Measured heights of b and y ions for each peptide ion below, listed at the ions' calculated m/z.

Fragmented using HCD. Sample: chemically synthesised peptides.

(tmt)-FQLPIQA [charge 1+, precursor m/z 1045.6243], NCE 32
218.114 6 y(2)
331.198 1 y(3)
377.239 22 b(1)
428.250 11 y(4)
505.297 100 b(2)
541.334 4 y(5)
618.381 84 b(3)
715.434 8 b(4)
828.518 15 b(5)
956.577 11 b(6)

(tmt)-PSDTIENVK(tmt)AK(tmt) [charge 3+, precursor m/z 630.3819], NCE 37
376.276 100 y(1)
402.789 26 y(3)^2+
414.255 9 b(2)
447.313 57 y(2)
452.323 17 y(4)^2+
509.345 30 y(5)^2+
529.282 87 b(3)
573.866 17 y(6)^2+
680.932 61 y(8)^2+
721.916 26 b(9)^2+
738.445 17 y(9)^2+
743.414 13 b(5)
781.961 17 y(10)^2+
804.571 17 y(3)
872.456 22 b(6)
986.499 17 b(7)
1017.682 13 y(5)
1085.568 9 b(8)
1146.725 9 y(6)

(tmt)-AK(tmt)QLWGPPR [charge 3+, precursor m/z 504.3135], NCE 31
175.119 13 y(1)
272.172 1 y(2)
301.207 4 b(1)
329.736 8 b(2)^2+
369.224 6 y(3)
393.766 22 b(3)^2+
426.246 16 y(4)
450.308 40 b(4)^2+
543.347 25 b(5)^2+
571.858 100 b(6)^2+
605.867 12 y(8)^2+
612.325 22 y(5)
620.384 14 b(7)^2+
725.409 7 y(6)
786.524 1 b(3)
853.468 7 y(7)
899.608 1 b(4)
1142.709 2 b(6)

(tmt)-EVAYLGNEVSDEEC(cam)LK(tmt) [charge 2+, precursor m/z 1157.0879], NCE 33
359.213 70 b(1)
376.276 76 y(1)
458.281 67 b(2)
489.360 16 y(2)
529.318 100 b(3)
649.390 37 y(3)
692.382 96 b(4)
778.433 20 y(4)
805.466 71 b(5)
862.487 24 b(6)
907.476 47 y(5)
976.530 11 b(7)
1022.503 12 y(6)
1105.573 22 b(8)
1109.535 30 y(7)
1204.641 14 b(9)
1208.603 16 y(8)
1406.700 12 b(11)
1508.710 18 y(11)
1621.794 5 y(12)

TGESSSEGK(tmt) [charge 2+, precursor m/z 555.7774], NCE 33
159.076 41 b(2)
288.119 29 b(3)
375.151 12 b(4)
376.276 13 y(1)
433.297 100 y(2)
562.340 45 y(3)
649.372 77 y(4)
736.404 62 y(5)
823.436 51 y(6)
952.478 4 y(7)

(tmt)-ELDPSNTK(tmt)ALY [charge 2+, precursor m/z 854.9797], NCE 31
359.213 17 b(1)
472.297 10 b(2)
587.324 100 b(3)
672.382 16 b(8)^2+
707.901 26 b(9)^2+
723.460 4 y(4)
764.443 27 b(10)^2+
771.409 1 b(5)
824.508 3 y(5)
885.452 2 b(6)
938.551 2 y(6)
986.499 1 b(7)
1025.583 1 y(7)
1122.636 47 y(8)
1237.663 5 y(9)
1350.747 4 y(10)

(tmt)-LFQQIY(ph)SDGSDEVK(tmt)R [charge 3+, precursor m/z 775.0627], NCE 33
175.119 14 y(1)
266.692 3 y(2)^2+
316.226 8 y(3)^2+
343.254 17 b(1)
380.748 44 y(4)^2+
438.261 4 y(5)^2+
490.323 10 b(2)
510.288 100 y(7)^2+
567.801 2 y(8)^2+
611.317 4 y(9)^2+
618.381 9 b(3)
732.832 4 y(10)^2+
746.440 11 b(4)
789.374 6 y(11)^2+
859.524 7 b(5)
990.967 10 y(14)^2+
1019.568 3 y(7)
1075.035 9 b(14)^2+
1304.613 17 b(8)
1563.693 3 b(11)